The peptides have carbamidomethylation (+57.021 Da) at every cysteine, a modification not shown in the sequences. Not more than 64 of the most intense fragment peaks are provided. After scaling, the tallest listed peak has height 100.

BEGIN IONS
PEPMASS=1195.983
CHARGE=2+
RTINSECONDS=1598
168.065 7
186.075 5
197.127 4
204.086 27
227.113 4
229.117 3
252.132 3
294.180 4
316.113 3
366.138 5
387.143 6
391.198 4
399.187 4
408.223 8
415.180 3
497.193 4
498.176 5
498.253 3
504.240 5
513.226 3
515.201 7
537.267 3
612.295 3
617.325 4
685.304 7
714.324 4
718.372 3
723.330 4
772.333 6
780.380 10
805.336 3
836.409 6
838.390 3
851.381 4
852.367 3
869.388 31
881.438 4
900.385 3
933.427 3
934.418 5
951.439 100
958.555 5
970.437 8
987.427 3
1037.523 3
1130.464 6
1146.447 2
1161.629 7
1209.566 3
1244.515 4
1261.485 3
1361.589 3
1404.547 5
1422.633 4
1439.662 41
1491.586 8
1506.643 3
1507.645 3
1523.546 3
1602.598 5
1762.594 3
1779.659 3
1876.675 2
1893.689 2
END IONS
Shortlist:
1) VPTAENCQSCNCTPSGIQCAH - 99%
PTMs: only the fixed ones
Elemental formula: C92H147N31O36S4
Backbone bonds with an ion: 15 of 20
Annotated peaks: y2 +AH (227.11), y3 +C (387.14), y4 +Q (515.20), y6 +GI (685.30), y8 +PS (869.39), y9 +T (970.44), y10 +C (1130.46), y11 +N (1244.52), y12 +C (1404.55), y13 +S (1491.59), y15 +CQ (1779.66), y16 +N (1893.69), y20 2+ (1146.45), b2 +VP (197.13), b5 +TAE (498.25), b6 +N (612.30), b7 +C (772.33), b8 +Q (900.39), b9 +S (987.43), b11 +CN (1261.49), y4-H2O (497.19), y4-NH3 (498.18), y8-H2O (851.38), y8-NH3 (852.37), y16-NH3 (1876.68), b14-NH3 (1602.60), PTAE internal (399.19), PTAEN internal (513.23)

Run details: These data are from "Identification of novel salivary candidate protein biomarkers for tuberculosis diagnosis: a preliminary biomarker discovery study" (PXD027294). Sample organism: Homo sapiens. Recorded for this sample: material: saliva. The protease used was trypsin. Precursors were fragmented using HCD; instrument: Q Exactive.